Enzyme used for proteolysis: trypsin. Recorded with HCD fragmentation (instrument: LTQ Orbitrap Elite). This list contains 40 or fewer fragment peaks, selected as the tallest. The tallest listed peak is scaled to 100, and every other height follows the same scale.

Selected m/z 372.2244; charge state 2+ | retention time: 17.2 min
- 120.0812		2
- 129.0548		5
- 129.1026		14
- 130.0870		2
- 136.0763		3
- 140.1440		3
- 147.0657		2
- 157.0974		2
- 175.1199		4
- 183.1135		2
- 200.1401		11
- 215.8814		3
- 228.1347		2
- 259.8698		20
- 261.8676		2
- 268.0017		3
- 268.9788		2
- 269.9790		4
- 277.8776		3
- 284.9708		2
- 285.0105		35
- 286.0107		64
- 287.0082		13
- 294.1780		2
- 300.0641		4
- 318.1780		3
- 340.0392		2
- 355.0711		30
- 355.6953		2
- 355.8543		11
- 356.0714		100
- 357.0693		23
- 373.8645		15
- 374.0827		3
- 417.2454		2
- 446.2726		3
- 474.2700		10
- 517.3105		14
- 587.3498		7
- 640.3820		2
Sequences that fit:
1) GVIGVGGGK (very likely, 90%)
Mods: none | Formula: C32H58N10O10 | Precursor error: +0.7 ppm | Explained intensity: 10% | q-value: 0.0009 | Observed mass: 742.434 Da
Identified fragments:
- 120.0812		2 "none"
- 129.0548		5 "none"
- 129.1026		14 "a2"
- 130.0870		2 "y1-NH3"
- 136.0763		3 "none"
- 140.1440		3 "none"
- 147.0657		2 "none"
- 157.0974		2 "b2"
- 175.1199		4 "none"
- 183.1135		2 "none"
- 200.1401		11 "none"
- 215.8814		3 "none"
- 228.1347		2 "none"
- 259.8698		20 "none"
- 261.8676		2 "none"
- 268.0017		3 "none"
- 268.9788		2 "none"
- 269.9790		4 "none"
- 277.8776		3 "none"
- 284.9708		2 "none"
- 285.0105		35 "none"
- 286.0107		64 "none"
- 287.0082		13 "none"
- 294.1780		2 "y7^2"
- 300.0641		4 "none"
- 318.1780		3 "y4"
- 340.0392		2 "none"
- 355.0711		30 "none"
- 355.6953		2 "none"
- 355.8543		11 "none"
- 356.0714		100 "none"
- 357.0693		23 "none"
- 373.8645		15 "none"
- 374.0827		3 "none"
- 417.2454		2 "y5"
- 446.2726		3 "none"
- 474.2700		10 "y6"
- 517.3105		14 "none"
- 587.3498		7 "y7"
- 640.3820		2 "none"